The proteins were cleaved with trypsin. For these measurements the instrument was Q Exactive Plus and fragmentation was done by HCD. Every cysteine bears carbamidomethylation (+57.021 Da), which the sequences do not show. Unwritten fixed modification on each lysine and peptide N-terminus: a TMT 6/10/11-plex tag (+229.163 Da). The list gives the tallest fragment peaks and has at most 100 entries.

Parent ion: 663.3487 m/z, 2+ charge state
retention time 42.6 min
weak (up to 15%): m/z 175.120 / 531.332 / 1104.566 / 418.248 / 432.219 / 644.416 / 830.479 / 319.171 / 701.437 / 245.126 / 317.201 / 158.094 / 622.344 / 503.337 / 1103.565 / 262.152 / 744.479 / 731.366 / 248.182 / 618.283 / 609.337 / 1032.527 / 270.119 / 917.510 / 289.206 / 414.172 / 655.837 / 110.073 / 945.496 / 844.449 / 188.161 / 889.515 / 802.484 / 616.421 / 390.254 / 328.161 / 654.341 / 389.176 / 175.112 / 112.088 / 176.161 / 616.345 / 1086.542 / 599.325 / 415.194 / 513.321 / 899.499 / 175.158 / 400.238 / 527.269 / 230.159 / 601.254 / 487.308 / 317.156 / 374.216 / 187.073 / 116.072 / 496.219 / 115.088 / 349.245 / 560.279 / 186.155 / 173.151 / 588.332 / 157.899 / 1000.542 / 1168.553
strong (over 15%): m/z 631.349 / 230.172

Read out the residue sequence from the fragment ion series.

In neutral form, the 2+ precursor at m/z 663.3487 has a mass of 1324.683 Da.

From the C-terminus, the y series, with water plus one proton (19.018) as its origin:
y1 175.120: +156.102 = R
y2 262.152: +87.032 = S
y4 496.219: +234.067 = a gap that could be M(+15.99) + S
Step from the final y ion to the whole peptide (MH+): 829.47 = an unresolved gap

b series | from N-terminus | start H+ (1.007):
b1 317.201: +316.194 = S with the terminal +229.16
b2 418.248: +101.047 = T
b3 531.332: +113.084 = L/I
b4 644.416: +113.084 = L/I
b5 701.437: +57.021 = G
b6 830.479: +129.042 = E
b7 917.510: +87.031 = S
How far from the last b ion to MH+ minus water? 390.17 = an unresolved gap

Joining the ladders at b 917.510 and y 262.152: 147.04 = M(+15.99)

For the matched peptide, STIIGESM(ox)SR, the calculated mass is 1324.686 Da. The masses do not tell L from I, so that choice is not read from the ladders.

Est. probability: 99%
Peaks accounted for:
mz,ion
631.349,prec-CH4SO++
230.172,tag ion
175.120,y1
531.332,b3
418.248,b2
432.219,y4-CH4SO
644.416,b4
830.479,b6
701.437,b5
245.126,y2-NH3
317.201,b1
158.094,y1-NH3
503.337,a3
262.152,y2
731.366,y7-CH4SO
618.283,y6-CH4SO
917.510,b7
289.206,a1
945.496,y9-CH4SO
844.449,y8-CH4SO
889.515,a7
802.484,a6
616.421,a4
390.254,a2
654.341,prec-H2O++
389.176,y7-H2O++
513.321,b3-H2O
899.499,b7-H2O
400.238,b2-H2O
496.219,y4
1000.542,b8-CH4SO